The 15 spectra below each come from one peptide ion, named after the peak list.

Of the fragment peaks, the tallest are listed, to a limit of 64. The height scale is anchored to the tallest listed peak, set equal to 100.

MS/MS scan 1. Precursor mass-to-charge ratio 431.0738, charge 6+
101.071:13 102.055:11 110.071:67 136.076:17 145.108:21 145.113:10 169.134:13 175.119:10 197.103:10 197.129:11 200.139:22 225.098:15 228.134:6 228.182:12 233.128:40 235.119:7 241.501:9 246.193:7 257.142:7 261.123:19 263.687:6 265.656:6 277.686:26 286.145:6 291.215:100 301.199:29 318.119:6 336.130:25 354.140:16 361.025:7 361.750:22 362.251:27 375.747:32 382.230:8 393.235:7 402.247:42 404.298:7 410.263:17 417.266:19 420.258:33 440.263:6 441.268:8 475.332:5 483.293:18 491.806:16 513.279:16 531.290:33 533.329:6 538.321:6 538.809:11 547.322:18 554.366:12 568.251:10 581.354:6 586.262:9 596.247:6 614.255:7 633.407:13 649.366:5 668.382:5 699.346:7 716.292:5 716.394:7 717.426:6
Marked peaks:
y1 291.215
imm. H 110.071
y2-H2O 402.247
internal PY-CO 233.128
y2 420.258
y3-NH3 531.290
b4 2+ 375.747
b2 2+ 277.686
internal ESH-H2O 336.130
cleaved tag 145.108
internal PY 261.123
b5-H2O 2+ 417.266
b6 2+ 483.293
b7 2+ 547.322
imm. Y 136.076
internal ESH 354.140
internal SH 225.098
imm. Q 101.071
b3-H2O 633.407
internal PV-CO 169.134
b2 554.366
imm. E 102.055
b7-NH3 2+ 538.809
internal PV 197.129
internal SH-CO 197.103
internal HP 235.119
y3-H2O 2+ 265.656
b7-H2O 2+ 538.321
b9 2+ 668.382
y4 649.366
Ranking: {"[iTRAQ4plex]-HK[iTRAQ4plex]PVTNQIESHPYLTQEK[iTRAQ4plex]": 0.90}
Explained intensity: 66% | Organism: Mus musculus | Observed mass: 2580.399 Da

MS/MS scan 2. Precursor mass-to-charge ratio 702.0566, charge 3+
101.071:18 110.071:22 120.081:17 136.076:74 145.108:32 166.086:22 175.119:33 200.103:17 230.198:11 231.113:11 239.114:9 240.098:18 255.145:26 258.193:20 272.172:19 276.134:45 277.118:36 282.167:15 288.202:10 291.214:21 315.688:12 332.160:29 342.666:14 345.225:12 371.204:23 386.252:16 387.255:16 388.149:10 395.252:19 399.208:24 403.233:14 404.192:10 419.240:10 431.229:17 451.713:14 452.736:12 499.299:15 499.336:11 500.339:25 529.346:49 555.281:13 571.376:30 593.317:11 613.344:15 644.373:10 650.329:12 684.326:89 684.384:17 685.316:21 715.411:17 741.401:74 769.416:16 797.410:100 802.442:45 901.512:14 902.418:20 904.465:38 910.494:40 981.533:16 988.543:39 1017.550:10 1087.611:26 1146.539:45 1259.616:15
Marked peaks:
imm. Y 136.076
b6 741.401
y5 529.346
y8 802.442
y10 988.543
b7 904.465
y1 175.119
cleaved tag 145.108
y11 1087.611
b1 258.193
imm. Q 101.071
y7 715.411
b4 499.299
b5 613.344
y9 901.512
b2 345.225
a1 230.198
b8 1017.550
y6 644.373
y2 288.202
Ranking: {"[iTRAQ4plex]-ISPGNQYIVSVSADGAILR": 0.99}
Explained intensity: 36% | Organism: Mus musculus | Observed mass: 2103.148 Da

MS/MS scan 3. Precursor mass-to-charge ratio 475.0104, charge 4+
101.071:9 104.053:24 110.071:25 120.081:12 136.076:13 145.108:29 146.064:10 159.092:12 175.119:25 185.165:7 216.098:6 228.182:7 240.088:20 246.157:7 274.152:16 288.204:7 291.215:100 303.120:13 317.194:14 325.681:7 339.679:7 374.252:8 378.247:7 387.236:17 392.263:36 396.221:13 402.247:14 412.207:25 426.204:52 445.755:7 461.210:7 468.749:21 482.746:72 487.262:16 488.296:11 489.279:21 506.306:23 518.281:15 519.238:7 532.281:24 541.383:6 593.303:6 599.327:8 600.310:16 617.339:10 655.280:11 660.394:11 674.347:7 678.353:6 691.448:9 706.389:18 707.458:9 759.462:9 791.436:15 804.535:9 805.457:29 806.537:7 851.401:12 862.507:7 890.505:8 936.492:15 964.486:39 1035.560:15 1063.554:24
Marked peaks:
y1 291.215
b8 2+ 482.746
b7 2+ 426.204
b8 964.486
y2 392.263
cleaved tag 145.108
imm. H 110.071
b9 2+ 532.281
imm. M 104.053
b9 1063.554
y3 506.306
y3-NH3 489.279
a8 936.492
a9 1035.560
b7 851.401
y3-H2O 488.296
b5 655.280
y4-NH3 617.339
a1 146.064
imm. Q 101.071
y12-H2O 2+ 759.462
y2-H2O 374.252
internal SQ 216.098
Ranking: {"[Acetyl]-MMGHRPVLVLSQNTK[iTRAQ4plex]": 0.99}
Explained intensity: 54% | Observed mass: 1896.012 Da

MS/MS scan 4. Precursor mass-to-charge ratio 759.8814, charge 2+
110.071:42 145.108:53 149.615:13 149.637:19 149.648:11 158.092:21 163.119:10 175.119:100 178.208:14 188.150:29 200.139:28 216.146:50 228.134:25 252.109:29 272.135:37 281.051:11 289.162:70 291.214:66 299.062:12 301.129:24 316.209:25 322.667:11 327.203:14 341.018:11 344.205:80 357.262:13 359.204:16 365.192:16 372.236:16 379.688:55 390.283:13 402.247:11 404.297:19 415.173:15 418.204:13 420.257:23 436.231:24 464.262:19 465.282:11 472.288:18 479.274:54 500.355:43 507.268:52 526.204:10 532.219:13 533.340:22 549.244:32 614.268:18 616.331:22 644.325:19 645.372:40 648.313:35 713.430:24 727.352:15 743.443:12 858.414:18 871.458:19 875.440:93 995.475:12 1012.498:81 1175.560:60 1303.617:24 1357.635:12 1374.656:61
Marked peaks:
y1 175.119
y7 875.440
y8 1012.498
b2 344.205
y2 289.162
y9 1175.560
b5 2+ 379.688
a3 479.274
cleaved tag 145.108
b3 507.268
b1 216.146
imm. H 110.071
y2-NH3 272.135
y5 648.313
y4 549.244
a1 188.150
internal HN 252.109
internal NL-CO 200.139
a2 316.209
internal NL 228.134
b6 2+ 436.231
y10 1303.617
internal YH 301.129
a4 616.331
y1-NH3 158.092
b4 644.325
internal HNLV 464.262
b6 871.458
y7-NH3 858.414
internal HNL 365.192
internal YHN 415.173
internal NLV 327.203
y3 418.204
y4-NH3 532.219
y8-NH3 995.475
Ranking: {"[iTRAQ4plex]-AQYHNLVMENR": 0.99}
Explained intensity: 69% | Organism: Mus musculus | Observed mass: 1517.748 Da

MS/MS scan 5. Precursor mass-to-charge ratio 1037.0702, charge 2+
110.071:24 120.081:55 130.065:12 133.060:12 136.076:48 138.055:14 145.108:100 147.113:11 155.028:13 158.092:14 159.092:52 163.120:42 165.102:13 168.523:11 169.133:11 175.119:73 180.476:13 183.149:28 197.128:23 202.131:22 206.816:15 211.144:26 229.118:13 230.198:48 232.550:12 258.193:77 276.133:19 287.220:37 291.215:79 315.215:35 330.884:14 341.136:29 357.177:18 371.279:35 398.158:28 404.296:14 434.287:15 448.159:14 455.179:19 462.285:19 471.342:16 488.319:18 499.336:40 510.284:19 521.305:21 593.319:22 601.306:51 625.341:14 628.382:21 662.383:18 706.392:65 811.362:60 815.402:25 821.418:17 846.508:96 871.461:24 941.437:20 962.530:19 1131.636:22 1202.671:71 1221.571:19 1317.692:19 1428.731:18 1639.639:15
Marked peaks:
cleaved tag 145.108
y8 846.508
b1 258.193
y1 175.119
y12 1202.671
a1 230.198
b3 499.336
b2 371.279
b6 871.461
y11 1131.636
b4 628.382
y13 1317.692
y14-NH3 1428.731
internal DAGL 357.177
y4 488.319
y6 662.383
a3 471.342
y1-NH3 158.092
Ranking: {"[iTRAQ4plex]-IIQEQDAGLDALSSIISR": 0.99}
Explained intensity: 39% | Organism: Mus musculus | Observed mass: 2072.126 Da

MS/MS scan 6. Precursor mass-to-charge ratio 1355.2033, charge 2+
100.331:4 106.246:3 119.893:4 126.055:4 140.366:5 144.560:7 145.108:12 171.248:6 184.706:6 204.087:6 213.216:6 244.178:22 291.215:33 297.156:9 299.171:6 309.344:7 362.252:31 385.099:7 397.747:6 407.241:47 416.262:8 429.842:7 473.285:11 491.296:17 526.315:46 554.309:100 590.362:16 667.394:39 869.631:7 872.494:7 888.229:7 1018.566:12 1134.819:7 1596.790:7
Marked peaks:
b3 554.309
b2 407.241
a3 526.315
b4 667.394
y1 291.215
y2 362.252
b1 244.178
y3 491.296
y4 590.362
cleaved tag 145.108
y9 1018.566
y3-H2O 473.285
internal QGL 299.171
Ranking: {"[iTRAQ4plex]-VYFIYEGYQGLVDGGSNIVEAK[iTRAQ4plex]": 0.90}
Explained intensity: 75% | Organism: Mus musculus | Observed mass: 2708.392 Da

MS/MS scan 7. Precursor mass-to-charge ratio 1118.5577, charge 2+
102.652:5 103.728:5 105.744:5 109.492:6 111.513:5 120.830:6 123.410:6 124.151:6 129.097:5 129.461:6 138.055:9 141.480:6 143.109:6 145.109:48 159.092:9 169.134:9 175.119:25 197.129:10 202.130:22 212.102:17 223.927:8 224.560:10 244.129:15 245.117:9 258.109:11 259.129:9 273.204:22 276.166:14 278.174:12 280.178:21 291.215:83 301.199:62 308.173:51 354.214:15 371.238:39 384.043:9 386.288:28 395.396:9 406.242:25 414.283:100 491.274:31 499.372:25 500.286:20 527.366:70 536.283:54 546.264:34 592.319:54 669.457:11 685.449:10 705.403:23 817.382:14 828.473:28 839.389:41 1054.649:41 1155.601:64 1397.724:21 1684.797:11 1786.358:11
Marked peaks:
y10 1155.601
b3 536.283
b1 308.173
cleaved tag 145.109
b6 839.389
y3 371.238
y1 175.119
a1 280.178
y12 1397.724
y4 500.286
y3-NH3 354.214
Ranking: {"[iTRAQ4plex]-YIDSTDLEPSTLQEEPVR": 0.90}
Explained intensity: 30% | Organism: Mus musculus | Observed mass: 2235.101 Da

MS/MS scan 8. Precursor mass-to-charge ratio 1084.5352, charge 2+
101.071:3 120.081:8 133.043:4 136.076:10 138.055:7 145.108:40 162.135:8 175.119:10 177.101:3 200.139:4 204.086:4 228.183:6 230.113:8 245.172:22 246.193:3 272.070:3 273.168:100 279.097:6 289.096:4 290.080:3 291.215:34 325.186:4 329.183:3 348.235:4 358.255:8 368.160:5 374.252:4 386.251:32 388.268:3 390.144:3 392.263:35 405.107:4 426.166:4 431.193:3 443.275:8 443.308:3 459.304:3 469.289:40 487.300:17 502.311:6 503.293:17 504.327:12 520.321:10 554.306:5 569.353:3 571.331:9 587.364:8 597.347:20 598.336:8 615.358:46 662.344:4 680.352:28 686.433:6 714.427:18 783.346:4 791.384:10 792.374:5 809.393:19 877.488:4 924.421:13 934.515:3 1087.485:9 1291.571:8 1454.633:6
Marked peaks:
b1 273.168
b4 615.358
cleaved tag 145.108
b3-H2O 469.289
y2 392.263
y1 291.215
b2 386.251
y4 680.352
a1 245.172
b4-H2O 597.347
y5 809.393
b5 714.427
b3 487.300
y3-NH3 503.293
y6 924.421
y5-H2O 791.384
imm. Y 136.076
y3 520.321
y7 1087.485
internal TQ 230.113
a4 587.364
imm. F 120.081
b4-NH3 598.336
a2 358.255
y9 1291.571
internal YD 279.097
y3-H2O 502.311
a5 686.433
y10 1454.633
y5-NH3 792.374
internal YGF 368.160
y4-H2O 662.344
internal DEC[Carbamidomethyl] 405.107
b6 877.488
y2-H2O 374.252
internal FYD 426.166
imm. C(cam) 133.043
internal C[Carbamidomethyl]Q 289.096
internal EC[Carbamidomethyl]-H2O 272.070
a3 459.304
internal C[Carbamidomethyl]QT 390.144
internal TQV 329.183
b7 934.515
imm. Q 101.071
internal EC[Carbamidomethyl] 290.080
Ranking: {"[iTRAQ4plex]-QITQVYGFYDEC[Carbamidomethyl]QTK[iTRAQ4plex]": 0.99}
Explained intensity: 86% | Organism: Mus musculus | Observed mass: 2167.056 Da

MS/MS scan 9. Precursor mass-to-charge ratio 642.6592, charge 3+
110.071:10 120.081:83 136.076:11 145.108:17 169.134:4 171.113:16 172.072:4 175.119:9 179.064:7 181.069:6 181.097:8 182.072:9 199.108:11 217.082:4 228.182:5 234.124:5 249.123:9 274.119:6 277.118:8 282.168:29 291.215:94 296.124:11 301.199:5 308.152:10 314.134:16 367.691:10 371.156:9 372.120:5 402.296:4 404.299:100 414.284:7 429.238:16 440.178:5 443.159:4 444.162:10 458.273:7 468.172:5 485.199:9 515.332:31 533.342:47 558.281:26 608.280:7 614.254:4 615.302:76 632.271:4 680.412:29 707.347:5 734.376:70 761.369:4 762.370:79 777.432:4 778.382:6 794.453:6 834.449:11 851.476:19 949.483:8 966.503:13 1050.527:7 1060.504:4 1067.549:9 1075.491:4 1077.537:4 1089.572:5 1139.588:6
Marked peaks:
y2 404.299
y1 291.215
imm. F 120.081
b5 762.370
b4 615.302
a5 734.376
y3 533.342
y3-H2O 515.332
b1 282.168
y4 680.412
b3 558.281
y6 851.476
cleaved tag 145.108
b2 429.238
internal PT-CO 171.113
internal PTD 314.134
y7 966.503
internal PT 199.108
internal PTD-H2O 296.124
y6-NH3 834.449
imm. H 110.071
b4 2+ 308.152
internal FE-CO 249.123
internal PTDG 371.156
y8 1067.549
internal PTDGN 485.199
internal FE 277.118
y7-NH3 949.483
internal PT-H2O 181.097
y8-NH3 1050.527
y5 794.453
internal PTDGNF 632.271
y5-NH3 777.432
internal GN 172.072
b8 1075.491
internal TD 217.082
Ranking: {"[iTRAQ4plex]-HFEGFPTDGNFELK[iTRAQ4plex]": 0.99}
Explained intensity: 84% | Organism: Mus musculus | Observed mass: 1924.956 Da

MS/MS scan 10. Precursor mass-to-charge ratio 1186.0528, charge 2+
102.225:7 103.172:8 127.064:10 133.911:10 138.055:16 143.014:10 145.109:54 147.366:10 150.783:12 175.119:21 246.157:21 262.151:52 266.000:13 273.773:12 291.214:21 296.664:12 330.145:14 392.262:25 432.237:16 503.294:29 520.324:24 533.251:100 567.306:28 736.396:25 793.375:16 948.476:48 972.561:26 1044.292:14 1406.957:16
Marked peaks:
b3 533.251
cleaved tag 145.109
y7 948.476
y3-NH3 503.294
y5 736.396
y2 392.262
y3 520.324
y1 291.214
b5 793.375
Ranking: {"[iTRAQ4plex]-IC[Carbamidomethyl]DPYSWLEDPDSEQTK[iTRAQ4plex]": 0.90}
Explained intensity: 51% | Organism: Mus musculus | Observed mass: 2370.091 Da

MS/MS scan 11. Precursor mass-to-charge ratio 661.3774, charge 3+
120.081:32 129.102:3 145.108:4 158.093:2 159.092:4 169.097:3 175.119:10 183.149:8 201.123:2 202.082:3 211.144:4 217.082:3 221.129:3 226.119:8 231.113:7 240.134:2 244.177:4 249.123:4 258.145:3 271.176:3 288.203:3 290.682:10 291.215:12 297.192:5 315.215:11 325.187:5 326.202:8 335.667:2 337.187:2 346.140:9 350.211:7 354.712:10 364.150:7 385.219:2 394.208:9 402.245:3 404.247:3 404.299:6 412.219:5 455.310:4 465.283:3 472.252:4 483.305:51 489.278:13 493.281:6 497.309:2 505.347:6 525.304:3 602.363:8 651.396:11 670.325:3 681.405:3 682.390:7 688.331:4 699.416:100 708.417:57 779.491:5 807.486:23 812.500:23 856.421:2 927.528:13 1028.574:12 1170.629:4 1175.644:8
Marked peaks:
y6 699.416
b7 708.417
b4 483.305
imm. F 120.081
b8 807.486
y7 812.500
y8 927.528
y4 489.278
y9 1028.574
b6 651.396
b2 315.215
y1 175.119
internal FTD-H2O 346.140
internal PAPAG 394.208
internal IP-CO 183.149
y10 1175.644
internal PAG 226.119
y5 602.363
internal FTD 364.150
internal FT-H2O 231.113
y6-NH3 682.390
y6 2+ 350.211
internal PAPAGV 493.281
internal PISN 412.219
a8 779.491
internal PAGV 325.187
b11 1170.629
a4 455.310
internal IP 211.144
y4-NH3 472.252
internal FT 249.123
cleaved tag 145.108
b1 244.177
y6-H2O 681.405
internal AP 169.097
internal PISNI 525.304
internal SN 202.082
y2 288.203
internal TD 217.082
internal FT-CO 221.129
y2-NH3 271.176
y3 402.245
internal APAP 337.187
internal APA 240.134
internal IS 201.123
y3-NH3 385.219
y1-NH3 158.093
Ranking: {"[iTRAQ4plex]-VAPAPAGVFTDIPISNIR": 0.99}
Explained intensity: 86% | Organism: Mus musculus | Observed mass: 1981.110 Da

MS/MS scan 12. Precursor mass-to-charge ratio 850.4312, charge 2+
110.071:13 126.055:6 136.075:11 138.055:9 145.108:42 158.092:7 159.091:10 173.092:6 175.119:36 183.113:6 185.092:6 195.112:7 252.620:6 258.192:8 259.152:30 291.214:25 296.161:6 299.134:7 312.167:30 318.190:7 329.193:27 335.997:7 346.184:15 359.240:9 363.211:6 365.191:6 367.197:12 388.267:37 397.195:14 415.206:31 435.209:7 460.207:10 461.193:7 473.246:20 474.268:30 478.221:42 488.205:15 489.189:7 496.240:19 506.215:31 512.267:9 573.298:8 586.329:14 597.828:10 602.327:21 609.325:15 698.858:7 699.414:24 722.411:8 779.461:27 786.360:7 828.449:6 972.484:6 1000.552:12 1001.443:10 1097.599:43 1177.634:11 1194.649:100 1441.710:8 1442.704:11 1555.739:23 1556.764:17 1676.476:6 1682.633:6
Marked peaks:
y12 1194.649
y11 1097.599
a3 478.221
cleaved tag 145.108
y1 175.119
b3 506.215
b1 259.152
y3-NH3 312.167
y3 329.193
y7 699.414
y5 473.246
internal PPTAE 496.240
internal PPTAEL 609.325
b2 346.184
b3-H2O 488.205
y6 586.329
internal PPTA 367.197
y14 13C 1442.704
b8 1001.443
y12 2+ 597.828
y14 1441.710
y1-NH3 158.092
a2 318.190
b3-NH3 489.189
internal PP 195.112
internal GSPG 299.134
y8 828.449
internal PPT 296.161
internal SP 185.092
internal TA 173.092
Ranking: {"[iTRAQ4plex]-NSC[Carbamidomethyl]PPTAELLGSPGR": 0.99}
Explained intensity: 59% | Organism: Mus musculus | Observed mass: 1698.848 Da

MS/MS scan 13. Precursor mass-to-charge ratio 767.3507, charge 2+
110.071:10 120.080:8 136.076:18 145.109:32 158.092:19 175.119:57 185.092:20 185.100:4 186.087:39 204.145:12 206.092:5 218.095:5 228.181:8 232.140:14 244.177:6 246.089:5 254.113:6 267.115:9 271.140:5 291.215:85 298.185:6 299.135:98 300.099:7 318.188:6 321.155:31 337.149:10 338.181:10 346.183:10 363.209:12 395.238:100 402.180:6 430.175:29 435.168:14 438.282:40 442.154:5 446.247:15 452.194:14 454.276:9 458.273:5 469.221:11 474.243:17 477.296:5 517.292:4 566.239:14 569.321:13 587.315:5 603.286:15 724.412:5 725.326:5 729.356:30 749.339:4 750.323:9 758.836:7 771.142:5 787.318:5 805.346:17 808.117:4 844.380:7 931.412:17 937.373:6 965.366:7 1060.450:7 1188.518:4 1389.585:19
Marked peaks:
y1 291.215
y2 438.282
cleaved tag 145.109
y4 729.356
y6 931.412
b6 805.346
b3 474.243
b4 603.286
a3 446.247
b1 232.140
y3 569.321
a1 204.145
b2 346.183
imm. F 120.080
y5 844.380
p-NH3 2+ 758.836
y7 1060.450
b7 965.366
a2 318.188
a7 937.373
y8 1188.518
Ranking: {"[iTRAQ4plex]-SNQESDC[Carbamidomethyl]MFK[iTRAQ4plex]": 0.99}
Explained intensity: 35% | Organism: Mus musculus | Observed mass: 1532.687 Da

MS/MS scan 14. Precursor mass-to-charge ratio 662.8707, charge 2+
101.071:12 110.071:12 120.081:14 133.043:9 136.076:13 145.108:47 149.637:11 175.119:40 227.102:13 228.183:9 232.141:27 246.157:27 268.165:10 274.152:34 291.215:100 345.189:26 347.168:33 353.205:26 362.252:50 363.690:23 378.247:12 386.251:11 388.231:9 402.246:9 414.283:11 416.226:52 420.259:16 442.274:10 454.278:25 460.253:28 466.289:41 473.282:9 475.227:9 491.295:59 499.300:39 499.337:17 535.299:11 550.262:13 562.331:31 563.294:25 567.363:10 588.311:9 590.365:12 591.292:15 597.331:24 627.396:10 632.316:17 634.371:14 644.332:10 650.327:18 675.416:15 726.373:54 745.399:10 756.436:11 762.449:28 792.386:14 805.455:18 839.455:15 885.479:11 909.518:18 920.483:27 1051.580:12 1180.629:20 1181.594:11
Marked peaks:
y1 291.215
y3 491.295
b3 416.226
y2 362.252
cleaved tag 145.108
b1 274.152
y4 562.331
y6 762.449
a1 246.157
b2 345.189
b4 563.294
y7 909.518
b5 650.327
b5-H2O 632.316
y5 675.416
imm. F 120.081
a4 535.299
b6-H2O 745.399
a3 388.231
y3-H2O 473.282
Ranking: {"[iTRAQ4plex]-EAAFSLAEAK[iTRAQ4plex]": 0.99}
Explained intensity: 44% | Organism: Mus musculus | Observed mass: 1323.727 Da

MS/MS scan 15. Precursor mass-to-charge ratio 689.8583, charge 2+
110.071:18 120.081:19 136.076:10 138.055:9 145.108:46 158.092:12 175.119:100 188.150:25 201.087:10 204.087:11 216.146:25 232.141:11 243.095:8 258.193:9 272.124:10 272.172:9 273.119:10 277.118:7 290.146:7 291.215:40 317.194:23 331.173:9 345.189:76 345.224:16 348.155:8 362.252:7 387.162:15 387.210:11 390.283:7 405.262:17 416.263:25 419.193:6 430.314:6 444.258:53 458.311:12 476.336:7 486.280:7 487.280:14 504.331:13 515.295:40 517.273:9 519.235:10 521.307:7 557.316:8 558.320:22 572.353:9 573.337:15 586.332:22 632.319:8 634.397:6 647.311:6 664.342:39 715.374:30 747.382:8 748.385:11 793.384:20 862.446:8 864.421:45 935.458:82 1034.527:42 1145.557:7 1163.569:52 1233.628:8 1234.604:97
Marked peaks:
y1 175.119
y8 935.458
b2 345.189
b3 444.258
y10 1163.569
cleaved tag 145.108
y7 864.421
y9 1034.527
b4 515.295
y5 664.342
b6 715.374
b1 216.146
a3 416.263
a1 188.150
a2 317.194
b5 586.332
y6 793.384
imm. F 120.081
y3-NH3 387.162
y1-NH3 158.092
internal AAE 272.124
internal AE 201.087
y2-NH3 273.119
y4 517.273
b7 862.446
internal AEF 348.155
y2 290.146
y10-H2O 1145.557
internal EF 277.118
y5-NH3 647.311
internal AAEF 419.193
Ranking: {"[iTRAQ4plex]-AEVAAEFLNDR": 0.99}
Explained intensity: 66% | Organism: Mus musculus | Observed mass: 1377.702 Da

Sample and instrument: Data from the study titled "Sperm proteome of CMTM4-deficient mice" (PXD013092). Taxon: Mus musculus. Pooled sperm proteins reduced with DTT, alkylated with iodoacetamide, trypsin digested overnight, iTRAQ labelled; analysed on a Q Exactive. The protein sample was treated with trypsin for digestion. Data were collected on Q Exactive.